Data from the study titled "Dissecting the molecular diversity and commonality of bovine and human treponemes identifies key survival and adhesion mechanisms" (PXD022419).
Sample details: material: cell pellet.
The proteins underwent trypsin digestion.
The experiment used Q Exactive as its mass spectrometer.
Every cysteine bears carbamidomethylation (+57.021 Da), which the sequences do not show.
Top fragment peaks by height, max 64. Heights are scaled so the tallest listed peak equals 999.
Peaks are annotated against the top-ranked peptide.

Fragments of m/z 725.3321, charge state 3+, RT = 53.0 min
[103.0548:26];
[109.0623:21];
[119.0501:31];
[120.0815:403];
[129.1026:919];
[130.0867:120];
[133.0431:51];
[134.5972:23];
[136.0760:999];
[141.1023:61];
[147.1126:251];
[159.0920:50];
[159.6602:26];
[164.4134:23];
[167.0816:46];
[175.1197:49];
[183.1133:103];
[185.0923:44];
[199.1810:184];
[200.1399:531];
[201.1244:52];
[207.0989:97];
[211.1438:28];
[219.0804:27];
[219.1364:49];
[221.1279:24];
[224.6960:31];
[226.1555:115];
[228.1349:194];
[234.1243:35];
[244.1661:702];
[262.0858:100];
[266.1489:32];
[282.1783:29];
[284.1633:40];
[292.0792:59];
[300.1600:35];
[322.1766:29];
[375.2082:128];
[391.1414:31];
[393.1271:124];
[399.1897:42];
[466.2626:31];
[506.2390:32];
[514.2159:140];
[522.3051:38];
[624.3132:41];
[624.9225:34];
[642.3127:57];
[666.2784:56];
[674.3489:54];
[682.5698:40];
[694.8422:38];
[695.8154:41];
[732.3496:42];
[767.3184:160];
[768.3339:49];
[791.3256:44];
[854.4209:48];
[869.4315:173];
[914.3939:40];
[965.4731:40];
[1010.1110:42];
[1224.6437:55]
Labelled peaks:
mz,ion
147.1126,y1 +K
244.1661,y2 +P
375.2082,y3 +M
506.2390,y4 +M
666.2784,y5 +C
767.3184,y6 +T
914.3939,y7 +F
228.1349,b2 +NI
869.4315,b8
129.1026,y1-H2O
130.0867,y1-NH3
226.1555,y2-H2O
522.3051,b5-H2O
695.8154,b12-NH3 2+
200.1399,a2
167.0816,PS-H2O internal
185.0923,PS internal
262.0858,TC internal
266.1489,PSV-H2O internal
284.1633,PSV internal
292.0792,CM internal
393.1271,TCM internal
399.1897,PSVD internal
514.2159,PSVDD internal
120.0815,imm. F
133.0431,imm. C(cam)
136.0760,imm. Y
Candidate: NIKPSVDDYNNFTCMMPK
Estimated confidence: secure
Molecular formula: C93H144N24O30S3
Calculated monoisotopic mass: 2172.9642 Da
Mass error: +4.7 ppm
Matched intensity: 77%
Backbone bonds with an ion: 9 of 17
Neutral mass: 2172.974 Da